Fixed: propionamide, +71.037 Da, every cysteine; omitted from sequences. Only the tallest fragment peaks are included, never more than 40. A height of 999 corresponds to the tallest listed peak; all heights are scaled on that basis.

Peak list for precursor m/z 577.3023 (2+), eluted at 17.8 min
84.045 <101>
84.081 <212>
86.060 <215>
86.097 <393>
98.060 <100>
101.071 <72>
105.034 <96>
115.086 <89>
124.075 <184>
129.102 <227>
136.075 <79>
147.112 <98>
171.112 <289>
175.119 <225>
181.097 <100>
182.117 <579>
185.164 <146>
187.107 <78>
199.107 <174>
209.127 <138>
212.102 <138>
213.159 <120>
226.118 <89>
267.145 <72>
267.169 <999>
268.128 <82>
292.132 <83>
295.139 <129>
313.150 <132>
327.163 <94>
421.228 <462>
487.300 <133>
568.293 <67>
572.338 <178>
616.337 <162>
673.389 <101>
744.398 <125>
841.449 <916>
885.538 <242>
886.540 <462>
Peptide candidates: {"GGPTPQEAIQR": 0.99}
Mods: none
Theoretical neutral mass: 1152.5887 Da
Bond coverage: 6 of 10
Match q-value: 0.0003
Protein match: Charged multivesicular body protein 4b (CHMP4B, Q9H444)
Location: 18-28
Precursor neutral mass: 1152.590 Da
Stretches of unproven order: G1-P3, A8-Q10
Assignments: y1 = 175.119, y4 = 487.300, y5 = 616.337, y6 = 744.398, y7 = 841.449, y7^2 = 421.228, b3 = 212.102, b4 = 313.150, b4-H2O = 295.139, parent-H2O^2 = 568.293, int TPQ = 327.163, imm(E-H2O) = 84.045, imm(L/I) = 86.097, imm(Q) = 101.071

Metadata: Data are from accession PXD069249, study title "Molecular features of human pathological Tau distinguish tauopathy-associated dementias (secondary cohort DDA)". The sample was sourced from Homo sapiens. Sample details: material: brain tissue, Brodmann area 39; extract: sarkosyl-insoluble fraction; clinical group: Pick's disease. The peptides come from proteins digested with trypsin. MS2 spectra: HCD, acquired on Q Exactive HF.